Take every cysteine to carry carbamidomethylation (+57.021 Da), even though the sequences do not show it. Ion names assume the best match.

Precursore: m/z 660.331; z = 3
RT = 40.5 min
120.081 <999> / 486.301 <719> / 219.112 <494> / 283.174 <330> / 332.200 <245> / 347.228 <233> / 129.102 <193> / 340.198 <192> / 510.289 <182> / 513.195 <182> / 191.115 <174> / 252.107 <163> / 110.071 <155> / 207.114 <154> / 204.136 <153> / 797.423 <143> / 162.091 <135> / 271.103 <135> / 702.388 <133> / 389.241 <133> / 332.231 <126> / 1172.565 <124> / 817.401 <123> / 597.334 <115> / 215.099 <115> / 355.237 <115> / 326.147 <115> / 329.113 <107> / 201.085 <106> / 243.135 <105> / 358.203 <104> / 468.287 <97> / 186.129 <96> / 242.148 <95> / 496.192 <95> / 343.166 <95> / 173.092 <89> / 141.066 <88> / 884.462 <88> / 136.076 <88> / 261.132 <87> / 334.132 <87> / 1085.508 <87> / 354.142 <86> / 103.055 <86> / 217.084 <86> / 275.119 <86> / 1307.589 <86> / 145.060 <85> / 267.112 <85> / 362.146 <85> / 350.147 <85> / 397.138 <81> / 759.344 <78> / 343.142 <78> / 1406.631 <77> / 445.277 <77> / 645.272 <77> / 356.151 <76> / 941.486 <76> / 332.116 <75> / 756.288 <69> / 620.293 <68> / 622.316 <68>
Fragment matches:
m/z 204.136: y2 +GK
m/z 332.231: y3 +K
m/z 486.301: y5 +PG
m/z 702.388: y7 +SE
m/z 817.401: y8 +D
m/z 1307.589: y14
m/z 1406.631: y15 +V
m/z 219.112: b2 +FA
m/z 332.200: b3 +L
m/z 445.277: b4 +L
m/z 129.102: y1-H2O
m/z 597.334: y6-H2O
m/z 645.272: y14-H2O 2+
m/z 759.344: y16-NH3 2+
m/z 191.115: a2
m/z 283.174: PGK internal
m/z 340.198: PGKG internal
m/z 355.237: LLQ internal
m/z 120.081: imm. F
What it could be:
* FALLQVDSGSGSDSEPGKGK [very high, 99%]
Calculated monoisotopic mass: 1977.9643 Da | Intensity explained: 49% | Cleavages seen: 10 of 19 | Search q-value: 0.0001 | Protein: G kinase-anchoring protein 1 (Gkap1, Q9JMB0) | Neutral mass: 1977.971 Da

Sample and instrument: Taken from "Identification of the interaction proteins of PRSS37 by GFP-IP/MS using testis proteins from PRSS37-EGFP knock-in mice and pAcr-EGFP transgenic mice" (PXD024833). Source species: Mus musculus. Conditions of this sample: material: testis; genotype: PRSS37-EGFP knock-in heterozygous; extract: anti-GFP immunoprecipitation. The proteins were cleaved with trypsin. These spectra were measured on TripleTOF 5600.